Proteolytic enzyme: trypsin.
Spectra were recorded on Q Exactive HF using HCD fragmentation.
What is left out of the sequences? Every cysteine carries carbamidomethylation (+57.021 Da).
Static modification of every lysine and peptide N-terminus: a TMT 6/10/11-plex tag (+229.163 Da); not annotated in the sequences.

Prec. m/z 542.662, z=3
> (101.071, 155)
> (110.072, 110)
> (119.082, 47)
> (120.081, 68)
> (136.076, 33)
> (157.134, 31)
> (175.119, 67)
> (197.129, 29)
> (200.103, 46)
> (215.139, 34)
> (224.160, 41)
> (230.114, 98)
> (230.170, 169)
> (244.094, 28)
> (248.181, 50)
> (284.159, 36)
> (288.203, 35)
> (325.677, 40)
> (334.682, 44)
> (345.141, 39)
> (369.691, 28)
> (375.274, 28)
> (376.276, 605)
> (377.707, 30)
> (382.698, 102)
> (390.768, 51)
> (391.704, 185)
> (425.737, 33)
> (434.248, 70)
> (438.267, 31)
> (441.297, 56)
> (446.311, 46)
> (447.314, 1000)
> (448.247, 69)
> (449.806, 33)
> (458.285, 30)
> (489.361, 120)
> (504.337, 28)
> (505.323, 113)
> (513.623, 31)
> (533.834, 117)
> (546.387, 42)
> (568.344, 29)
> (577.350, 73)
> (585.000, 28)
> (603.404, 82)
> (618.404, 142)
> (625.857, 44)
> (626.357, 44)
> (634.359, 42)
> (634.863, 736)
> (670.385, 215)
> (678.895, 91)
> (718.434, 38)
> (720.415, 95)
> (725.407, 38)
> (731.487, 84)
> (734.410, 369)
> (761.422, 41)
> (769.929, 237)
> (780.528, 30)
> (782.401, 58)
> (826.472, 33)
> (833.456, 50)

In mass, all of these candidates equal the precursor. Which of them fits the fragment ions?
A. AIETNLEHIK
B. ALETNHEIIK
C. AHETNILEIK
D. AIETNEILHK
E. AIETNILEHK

AHETNILEIK, choice C. Ion types: b and y; matched: 3 for A, 5 for B, 11 for C, 2 for D and 2 for E.

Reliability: 99%
Ions assigned:
110.07,imm H
230.17,intact tag
284.16,b3++
325.68,b4-H2O++
334.68,b4++
345.14,internal-ETN
376.28,y1
382.70,b5-H2O++
391.70,b5++
438.27,b2
448.25,b6++
489.36,y2
618.40,y3
625.86,b9++
626.36,b9++ 13C
731.49,y4
782.40,b5
Probably mixed in: RVPVVTQGSDAQALTQDDGVAK (5+, m/z 543.51): y2 447.31, y4 603.40, y5 718.43, b5 780.53, y6 833.46